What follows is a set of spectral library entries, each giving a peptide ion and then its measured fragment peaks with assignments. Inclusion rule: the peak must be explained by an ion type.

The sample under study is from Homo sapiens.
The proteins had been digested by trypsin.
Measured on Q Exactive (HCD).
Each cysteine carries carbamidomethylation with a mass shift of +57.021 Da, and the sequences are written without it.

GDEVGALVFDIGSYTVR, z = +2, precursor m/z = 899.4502
120.080	100	imm F
136.075	50	imm Y
173.055	14	b2
175.119	27	y1
183.112	11	internal TV-18
201.123	14	internal TV
228.133	10	internal VGA
242.149	15	internal GAL
302.095	13	b3
529.222	9	b6
642.304	17	b7
682.350	19	y6
741.378	13	b8
795.428	24	y7
910.459	14	y8
1057.528	39	y9
1156.594	28	y10
1269.677	15	y11
1397.737	15	y13
Probability correct: 99%